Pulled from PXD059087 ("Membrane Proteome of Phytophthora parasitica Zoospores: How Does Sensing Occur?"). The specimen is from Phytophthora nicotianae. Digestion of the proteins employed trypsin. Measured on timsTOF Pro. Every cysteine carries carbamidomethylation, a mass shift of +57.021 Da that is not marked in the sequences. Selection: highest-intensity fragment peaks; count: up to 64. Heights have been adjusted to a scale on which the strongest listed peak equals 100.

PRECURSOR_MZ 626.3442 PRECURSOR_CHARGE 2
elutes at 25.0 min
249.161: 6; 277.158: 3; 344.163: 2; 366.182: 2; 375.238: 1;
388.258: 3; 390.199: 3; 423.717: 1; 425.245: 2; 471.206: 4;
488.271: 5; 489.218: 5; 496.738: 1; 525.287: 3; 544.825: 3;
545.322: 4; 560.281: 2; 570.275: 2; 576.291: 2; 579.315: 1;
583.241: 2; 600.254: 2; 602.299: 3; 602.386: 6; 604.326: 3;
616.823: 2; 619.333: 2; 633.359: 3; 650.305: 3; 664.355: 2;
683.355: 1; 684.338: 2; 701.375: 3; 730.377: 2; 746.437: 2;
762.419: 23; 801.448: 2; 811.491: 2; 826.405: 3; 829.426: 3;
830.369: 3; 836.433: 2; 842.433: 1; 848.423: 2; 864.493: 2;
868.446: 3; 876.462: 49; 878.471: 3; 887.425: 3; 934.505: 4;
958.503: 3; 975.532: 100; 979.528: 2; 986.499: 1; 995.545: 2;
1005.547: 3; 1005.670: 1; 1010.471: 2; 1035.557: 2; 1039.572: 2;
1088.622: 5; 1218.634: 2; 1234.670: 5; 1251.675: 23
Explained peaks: y(3) (388.258) | y(5) (602.386) | y(6) (762.419) | y(7) (876.462) | y(8) (975.532) | y(8)^2+ (488.271) | y(9) (1088.622) | b(2) (277.158) | b(5) (650.305) | y(8)-NH3 (958.503) | a(2) (249.161) | NCTI internal (489.218)
Top candidate: YIVNCTILQK
Estimated probability: 0.99
Other candidates: none
Elemental formula: C56H94N14O16S; Calculated mass: 1250.6693 Da; Intensity explained: 61%; Bonds covered: 6 of 9; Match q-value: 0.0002; Neutral mass: 1250.674 Da